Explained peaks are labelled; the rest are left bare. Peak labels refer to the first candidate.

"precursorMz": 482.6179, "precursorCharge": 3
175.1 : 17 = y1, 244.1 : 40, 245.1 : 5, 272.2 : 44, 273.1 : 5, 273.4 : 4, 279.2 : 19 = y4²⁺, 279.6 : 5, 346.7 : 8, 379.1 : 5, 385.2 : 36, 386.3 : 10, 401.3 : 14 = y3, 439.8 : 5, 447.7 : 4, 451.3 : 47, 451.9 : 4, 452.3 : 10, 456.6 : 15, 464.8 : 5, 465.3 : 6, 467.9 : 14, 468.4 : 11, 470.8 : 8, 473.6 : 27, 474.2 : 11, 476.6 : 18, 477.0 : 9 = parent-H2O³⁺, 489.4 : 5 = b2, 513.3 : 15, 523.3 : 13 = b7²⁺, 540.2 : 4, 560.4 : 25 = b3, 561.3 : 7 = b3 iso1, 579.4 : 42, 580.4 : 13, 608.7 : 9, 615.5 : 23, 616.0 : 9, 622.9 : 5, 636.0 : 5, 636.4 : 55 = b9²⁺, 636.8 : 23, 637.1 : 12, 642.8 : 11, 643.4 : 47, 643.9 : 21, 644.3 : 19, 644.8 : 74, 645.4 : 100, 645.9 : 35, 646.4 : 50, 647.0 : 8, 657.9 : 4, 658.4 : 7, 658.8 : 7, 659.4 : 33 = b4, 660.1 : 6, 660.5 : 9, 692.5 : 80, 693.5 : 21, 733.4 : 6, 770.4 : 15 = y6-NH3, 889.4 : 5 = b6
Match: [+304.2071]-IAAVTERPER 0.99
Modified residues: a TMTpro tag on the N-terminus | Theoretical neutral mass: 1444.8323 Da | Precursor mass error: -0.3 ppm | Intensity explained: 18% | Backbone bonds with an ion: 6 of 9 | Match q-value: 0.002 | Order taken from the database: I1-A2, T5-E6, P8-E9

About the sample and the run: Organism: Streptomyces formicae. Experimental condition: material: whole-cell biomass; medium: SFM agar; time: 5 days growth. Proteins were subjected to digestion with trypsin. Instrument: Orbitrap Eclipse, CID. Low-resolution MS/MS; allow 0.5 m/z on fragment masses.